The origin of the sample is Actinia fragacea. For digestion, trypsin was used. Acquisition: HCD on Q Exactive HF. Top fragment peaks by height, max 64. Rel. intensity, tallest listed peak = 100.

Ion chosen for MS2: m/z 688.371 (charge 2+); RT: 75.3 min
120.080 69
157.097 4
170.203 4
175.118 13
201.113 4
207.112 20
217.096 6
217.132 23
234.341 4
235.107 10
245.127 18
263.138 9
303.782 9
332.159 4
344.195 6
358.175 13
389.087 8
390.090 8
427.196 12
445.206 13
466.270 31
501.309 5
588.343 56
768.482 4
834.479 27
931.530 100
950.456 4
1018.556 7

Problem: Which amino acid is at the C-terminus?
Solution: Arginine, written R.

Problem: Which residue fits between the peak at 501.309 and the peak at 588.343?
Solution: gap=87.034; residue=serine (S); residue mass=87.032

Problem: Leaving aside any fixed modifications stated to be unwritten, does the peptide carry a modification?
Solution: Yes, namely cyclisation to pyroglutamate on the N-terminus.

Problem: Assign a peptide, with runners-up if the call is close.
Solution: [-17.0265]-QVFSPFVSQVVR, 99%

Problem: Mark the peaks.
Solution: y1 175.118, y4 501.309, y5 588.343, y7 834.479, y8 931.530, y8++ 466.270, y9 1018.556, b3 358.175, b4 445.206, b4-H2O 427.196, int. FS-CO 207.112, int. FS-H2O 217.096, int. PF-CO 217.132, int. FS 235.107, int. PF 245.127, int. FSP 332.159, int. PFV 344.195, immonium F 120.080